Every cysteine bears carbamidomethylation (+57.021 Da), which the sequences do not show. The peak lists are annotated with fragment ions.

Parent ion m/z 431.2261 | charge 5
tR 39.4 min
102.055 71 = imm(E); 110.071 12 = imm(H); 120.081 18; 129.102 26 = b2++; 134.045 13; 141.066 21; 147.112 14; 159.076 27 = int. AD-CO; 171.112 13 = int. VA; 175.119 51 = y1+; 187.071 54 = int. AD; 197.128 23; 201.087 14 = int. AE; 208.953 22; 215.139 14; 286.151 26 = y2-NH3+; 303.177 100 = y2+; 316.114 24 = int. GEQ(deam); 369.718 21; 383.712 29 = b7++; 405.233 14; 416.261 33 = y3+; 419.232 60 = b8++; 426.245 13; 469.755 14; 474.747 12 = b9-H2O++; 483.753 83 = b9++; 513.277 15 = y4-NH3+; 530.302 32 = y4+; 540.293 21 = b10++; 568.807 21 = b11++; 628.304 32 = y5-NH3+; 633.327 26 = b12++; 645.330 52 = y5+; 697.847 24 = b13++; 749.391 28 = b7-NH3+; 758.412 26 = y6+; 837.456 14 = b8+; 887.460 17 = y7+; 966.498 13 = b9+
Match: KKHADSVAELGEQ(deam)IDNLQR
Confidence in the match: 99%
Modifications: deamidation on Q13
Chemical formula: C90H150N28O33
Monoisotopic mass: 2151.0920 Da
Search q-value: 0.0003
Measured neutral mass: 2151.094 Da
Residues whose order the peaks leave open: H3-V7

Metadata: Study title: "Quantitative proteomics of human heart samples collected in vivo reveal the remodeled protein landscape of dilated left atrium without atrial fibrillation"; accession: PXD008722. The sample originates from Homo sapiens. Experimental condition: material: right atrium biopsy; clinical group: mitral valve regurgitation; fraction: 12. Cleaved with trypsin. Fragmentation by HCD; spectra measured on Q Exactive.